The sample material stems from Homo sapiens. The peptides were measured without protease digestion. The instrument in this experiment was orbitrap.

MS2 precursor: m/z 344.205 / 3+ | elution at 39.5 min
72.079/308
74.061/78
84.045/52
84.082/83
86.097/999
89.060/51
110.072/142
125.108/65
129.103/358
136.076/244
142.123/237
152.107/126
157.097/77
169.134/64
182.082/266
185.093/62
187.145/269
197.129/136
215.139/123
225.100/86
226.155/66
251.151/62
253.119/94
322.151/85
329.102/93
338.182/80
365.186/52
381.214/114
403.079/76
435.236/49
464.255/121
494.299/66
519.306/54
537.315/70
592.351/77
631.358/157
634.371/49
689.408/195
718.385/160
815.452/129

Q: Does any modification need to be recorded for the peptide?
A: No modifications to list.

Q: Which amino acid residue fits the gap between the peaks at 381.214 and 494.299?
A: Delta = 113.085; match: leucine or isoleucine (L/I) (residue mass 113.084).

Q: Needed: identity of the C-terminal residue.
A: Phenylalanine, F.

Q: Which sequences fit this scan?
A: KALSHLKSF, 90%

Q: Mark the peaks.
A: 84.082 -> immonium K-NH3; 86.097 -> immonium L/I; 110.072 -> immonium H; 253.119 -> y2; 338.182 -> internal LSH; 381.214 -> y3; 494.299 -> y4; 519.306 -> b5-H2O; 537.315 -> b5; 631.358 -> y5; 718.385 -> y6